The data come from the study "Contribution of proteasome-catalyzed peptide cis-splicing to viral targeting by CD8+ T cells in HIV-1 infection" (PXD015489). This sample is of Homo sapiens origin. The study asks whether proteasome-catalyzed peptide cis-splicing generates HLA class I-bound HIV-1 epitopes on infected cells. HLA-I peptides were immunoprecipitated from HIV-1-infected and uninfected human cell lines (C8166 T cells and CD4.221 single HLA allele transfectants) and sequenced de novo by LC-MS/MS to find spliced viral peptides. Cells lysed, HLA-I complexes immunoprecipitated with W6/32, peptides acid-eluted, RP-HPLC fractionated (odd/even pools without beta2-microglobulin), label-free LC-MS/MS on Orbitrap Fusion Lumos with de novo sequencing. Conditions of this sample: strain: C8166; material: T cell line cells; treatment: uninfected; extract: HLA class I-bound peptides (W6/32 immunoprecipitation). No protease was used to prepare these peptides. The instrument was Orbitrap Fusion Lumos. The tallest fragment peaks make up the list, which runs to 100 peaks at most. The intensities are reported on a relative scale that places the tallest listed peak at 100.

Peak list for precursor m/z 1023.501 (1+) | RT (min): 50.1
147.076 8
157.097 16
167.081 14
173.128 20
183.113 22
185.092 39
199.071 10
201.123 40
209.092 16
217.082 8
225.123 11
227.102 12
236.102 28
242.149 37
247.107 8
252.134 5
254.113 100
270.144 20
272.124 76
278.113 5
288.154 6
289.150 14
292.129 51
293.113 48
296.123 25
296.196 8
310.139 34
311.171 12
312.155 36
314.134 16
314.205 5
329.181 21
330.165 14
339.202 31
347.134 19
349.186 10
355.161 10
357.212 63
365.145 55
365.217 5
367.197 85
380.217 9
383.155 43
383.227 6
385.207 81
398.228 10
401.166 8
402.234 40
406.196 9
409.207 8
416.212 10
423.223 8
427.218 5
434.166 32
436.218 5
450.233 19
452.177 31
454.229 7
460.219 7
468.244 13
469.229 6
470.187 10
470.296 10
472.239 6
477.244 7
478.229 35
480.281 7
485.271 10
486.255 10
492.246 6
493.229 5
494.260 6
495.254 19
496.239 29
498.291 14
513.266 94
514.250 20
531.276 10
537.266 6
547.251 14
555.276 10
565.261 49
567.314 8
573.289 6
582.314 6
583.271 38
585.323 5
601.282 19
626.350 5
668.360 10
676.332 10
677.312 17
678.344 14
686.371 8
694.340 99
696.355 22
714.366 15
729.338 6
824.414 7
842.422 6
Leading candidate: LSEPSSLQY
Estimated probability: 0.99
Modified residues: none | Molecular formula: C45H70N10O17 | Share of listed intensity explained: 46% | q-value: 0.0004 | Protein: 3-hydroxy-3-methylglutaryl-coenzyme A reductase (HMGCR, P04035) | Taxon: Homo sapiens | Order taken from the database: L1-S2
Peak annotations:
ion	m/z
a2	173.128
b2	201.123
internal-PSS-H2O	254.113
internal-SSL-H2O	270.144
internal-PSS	272.124
internal-SSL	288.154
y2-H2O	292.129
internal-SEP-H2O	296.123
y2	310.139
internal-SLQ-H2O	311.171
internal-SEP	314.134
internal-SLQ	329.181
b3	330.165
internal-PSSL	385.207
internal-SEPS	401.166
b4-H2O	409.207
internal-SSLQ	416.212
y3	423.223
b4	427.218
a5	486.255
y4-H2O	492.246
y4-NH3	493.229
b5-H2O	496.239
internal-PSSLQ	513.266
b5	514.250
a6	573.289
b6-H2O	583.271
b6	601.282
y6-H2O	676.332
y6-NH3	677.312
a7	686.371
y6	694.340
b7-H2O	696.355
b7	714.366
b8-H2O	824.414
b8	842.422